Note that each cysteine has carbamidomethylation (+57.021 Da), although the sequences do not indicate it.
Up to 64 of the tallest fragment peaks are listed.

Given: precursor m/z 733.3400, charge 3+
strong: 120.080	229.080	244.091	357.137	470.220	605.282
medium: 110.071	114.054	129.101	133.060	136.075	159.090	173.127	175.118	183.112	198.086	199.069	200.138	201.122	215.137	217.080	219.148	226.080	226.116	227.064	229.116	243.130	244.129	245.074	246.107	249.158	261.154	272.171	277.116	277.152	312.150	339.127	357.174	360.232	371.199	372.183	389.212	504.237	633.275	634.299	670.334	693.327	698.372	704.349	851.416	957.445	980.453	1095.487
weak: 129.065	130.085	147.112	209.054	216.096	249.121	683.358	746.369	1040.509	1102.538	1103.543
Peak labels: y1+ +K 147.112, y2+ +N 261.154, y3+ +Q 389.212, y4+ +D 504.237, y5+ +T 605.282, y6+ +V 704.349, y7+ +F 851.416, y8+ +E 980.453, y9+ +D 1095.487, b9+ 1103.543, y1-H2O+ 129.101, y1-NH3+ 130.085, y2-NH3+ 244.129, y3-H2O+ 371.199, y3-NH3+ 372.183, DQL internal 357.174, imm. F 120.080, imm. Y 136.075
Possible identities:
1. [Carbamyl]-ADQLYLENIDEFVTDQNK - very strong
Error: -8.8 ppm; Share of listed intensity explained: 33%; Backbone bonds with an ion: 9 of 17; Source protein: DNA polymerase delta subunit 3 (POLD3, Q15054); Residues: 2-19; Measured neutral mass: 2196.998 Da

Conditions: The sample derives from Homo sapiens. For digestion, trypsin was used. Peptide fragmentation: HCD.